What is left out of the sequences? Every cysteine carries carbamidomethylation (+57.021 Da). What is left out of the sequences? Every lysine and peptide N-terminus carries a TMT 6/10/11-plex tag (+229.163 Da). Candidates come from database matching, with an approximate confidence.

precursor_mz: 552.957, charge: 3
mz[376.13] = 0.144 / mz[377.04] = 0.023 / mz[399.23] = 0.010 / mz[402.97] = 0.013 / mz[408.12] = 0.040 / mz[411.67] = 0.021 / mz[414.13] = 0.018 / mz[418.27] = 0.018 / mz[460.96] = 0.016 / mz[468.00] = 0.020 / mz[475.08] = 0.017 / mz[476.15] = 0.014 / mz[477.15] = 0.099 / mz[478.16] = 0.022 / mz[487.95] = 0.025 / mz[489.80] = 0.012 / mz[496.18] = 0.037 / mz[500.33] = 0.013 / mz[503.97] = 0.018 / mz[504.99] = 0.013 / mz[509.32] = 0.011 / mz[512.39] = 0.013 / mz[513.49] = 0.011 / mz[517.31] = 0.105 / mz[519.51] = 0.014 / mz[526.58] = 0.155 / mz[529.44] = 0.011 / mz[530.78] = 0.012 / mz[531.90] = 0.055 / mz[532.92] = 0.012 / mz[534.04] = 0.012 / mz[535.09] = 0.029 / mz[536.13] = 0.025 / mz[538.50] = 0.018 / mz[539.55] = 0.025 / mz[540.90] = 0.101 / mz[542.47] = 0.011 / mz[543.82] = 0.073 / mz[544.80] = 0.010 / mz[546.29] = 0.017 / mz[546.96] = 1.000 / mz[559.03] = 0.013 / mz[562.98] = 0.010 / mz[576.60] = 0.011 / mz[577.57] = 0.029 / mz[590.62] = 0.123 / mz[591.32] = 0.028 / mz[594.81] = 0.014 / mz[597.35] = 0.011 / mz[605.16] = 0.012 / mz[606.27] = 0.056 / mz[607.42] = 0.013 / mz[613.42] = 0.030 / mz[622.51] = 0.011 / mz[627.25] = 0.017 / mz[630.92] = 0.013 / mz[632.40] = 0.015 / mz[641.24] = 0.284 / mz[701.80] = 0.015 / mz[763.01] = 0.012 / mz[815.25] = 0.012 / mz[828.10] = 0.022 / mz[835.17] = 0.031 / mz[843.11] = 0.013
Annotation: {"y1 +K": 376.13, "y2 +T": 477.15, "y3 +E": 606.27, "y5^2 +SE": 411.67, "b5": 835.17, "b7^2 +SE": 526.58, "b8^2 +E": 590.62, "b9^2 +T": 641.24, "b7-18^2": 517.31, "p-18^3": 546.96, "y1 isotope": 377.04, "y2 isotope": 478.16, "y3 isotope": 607.42}
Sequence: MPTFESEETK (high, 98%)
PTMs: only the fixed ones | Calculated mass: 1655.8482 Da | Share of listed intensity explained: 67% | Order taken from the database: M1-E5, S6-E7

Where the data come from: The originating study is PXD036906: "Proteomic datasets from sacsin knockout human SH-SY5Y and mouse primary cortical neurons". This one is from Mus musculus. The protein sample was treated with trypsin for digestion. The technique used to fragment the peptides was CID. Fragment tolerance: 0.5 m/z.